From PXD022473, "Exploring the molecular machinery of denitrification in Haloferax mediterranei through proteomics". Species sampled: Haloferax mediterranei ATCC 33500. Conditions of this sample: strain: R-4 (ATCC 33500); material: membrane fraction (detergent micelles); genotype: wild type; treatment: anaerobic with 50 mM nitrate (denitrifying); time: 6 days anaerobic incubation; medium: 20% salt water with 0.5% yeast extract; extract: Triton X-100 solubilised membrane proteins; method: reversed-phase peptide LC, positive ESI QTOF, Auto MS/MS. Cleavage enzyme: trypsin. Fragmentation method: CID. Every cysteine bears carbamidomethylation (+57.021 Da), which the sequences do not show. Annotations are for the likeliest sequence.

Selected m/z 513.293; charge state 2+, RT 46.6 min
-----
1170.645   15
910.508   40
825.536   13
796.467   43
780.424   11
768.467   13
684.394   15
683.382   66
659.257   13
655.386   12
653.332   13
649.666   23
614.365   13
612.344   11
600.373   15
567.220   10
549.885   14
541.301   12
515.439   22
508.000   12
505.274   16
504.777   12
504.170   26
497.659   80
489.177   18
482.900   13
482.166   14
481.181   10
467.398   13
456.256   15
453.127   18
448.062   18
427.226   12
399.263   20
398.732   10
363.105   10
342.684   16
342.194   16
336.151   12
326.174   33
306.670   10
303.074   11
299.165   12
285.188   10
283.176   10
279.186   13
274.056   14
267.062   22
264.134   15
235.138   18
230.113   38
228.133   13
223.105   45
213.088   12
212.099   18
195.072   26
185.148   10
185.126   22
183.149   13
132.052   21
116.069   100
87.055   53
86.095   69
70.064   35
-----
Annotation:
mz,ion
116.069,y1 +P
230.113,y2 +N
541.301,b5
612.344,b6 +A
683.382,b7 +A
342.194,b7^2
796.467,b8 +I
398.732,b8^2
910.508,b9 +N
213.088,y2-NH3
326.174,y3-NH3
655.386,a7
768.467,a8
504.777,parent-NH3^2
228.133,int. VGA
70.064,immonium P
86.095,immonium L/I
87.055,immonium N
Match: RDIVGAAINP
Confidence in the match: confident, 98%
Molecular formula: C44H76N14O14; Calculated mass: 1024.5665 Da; Backbone bonds with an ion: 5 of 9; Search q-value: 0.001; Protein: A-type ATP synthase subunit B (atpB, I3R1D2); Residues: 107-116; Neutral mass: 1024.571 Da; Order not shown by the fragments: R1-G5